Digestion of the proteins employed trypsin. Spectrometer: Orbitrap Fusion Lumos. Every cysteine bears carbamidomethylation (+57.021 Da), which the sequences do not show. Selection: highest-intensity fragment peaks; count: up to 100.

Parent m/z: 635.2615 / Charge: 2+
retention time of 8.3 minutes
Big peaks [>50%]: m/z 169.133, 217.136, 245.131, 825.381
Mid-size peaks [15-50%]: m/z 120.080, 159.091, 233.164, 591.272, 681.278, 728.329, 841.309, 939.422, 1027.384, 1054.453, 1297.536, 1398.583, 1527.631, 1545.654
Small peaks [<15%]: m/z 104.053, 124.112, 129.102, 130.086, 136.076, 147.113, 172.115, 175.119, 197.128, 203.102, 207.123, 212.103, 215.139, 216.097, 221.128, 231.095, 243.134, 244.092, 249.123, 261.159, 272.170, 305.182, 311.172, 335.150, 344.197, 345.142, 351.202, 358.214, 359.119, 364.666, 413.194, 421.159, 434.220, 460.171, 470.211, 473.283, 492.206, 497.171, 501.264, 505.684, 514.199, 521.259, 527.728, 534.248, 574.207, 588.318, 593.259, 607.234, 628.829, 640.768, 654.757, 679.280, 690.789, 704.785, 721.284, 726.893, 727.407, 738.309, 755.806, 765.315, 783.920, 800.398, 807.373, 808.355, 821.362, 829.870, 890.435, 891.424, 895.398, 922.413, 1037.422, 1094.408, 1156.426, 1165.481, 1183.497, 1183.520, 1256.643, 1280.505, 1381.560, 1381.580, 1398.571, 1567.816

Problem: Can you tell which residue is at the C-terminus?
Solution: R, that is, arginine.

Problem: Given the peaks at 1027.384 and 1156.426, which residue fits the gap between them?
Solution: That is a gap of 129.042, so it matches glutamate (E) (residue mass 129.043).

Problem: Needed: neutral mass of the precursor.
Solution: With 1.00728 as the proton mass, (m/z − 1.00728) × 2 = 1268.508 Da.

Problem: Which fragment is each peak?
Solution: 175.119 (y1 +R), 335.150 (y2 +C), 434.220 (y3 +V), 681.278 (y5 +CS), 841.309 (y6 +C), 421.159 (y6(2+)), 1027.384 (y7 +W), 514.199 (y7(2+)), 1156.426 (y8 +E), 243.134 (b2 +IE), 505.684 (y7-17(2+)), 215.139 (a2), 159.091 (imm W)

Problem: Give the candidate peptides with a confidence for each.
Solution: IEWCCSVCR, confident

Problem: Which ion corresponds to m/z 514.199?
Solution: The peak at m/z 514.199 belongs to y7(2+), i.e. the last 7 residues (WCCSVCR), charge 2+.

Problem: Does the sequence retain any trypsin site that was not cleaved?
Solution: Missed cleavages: none.

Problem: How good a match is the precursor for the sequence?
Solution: The calculated m/z equals 635.2623; accordingly, the error equals -1.2 ppm.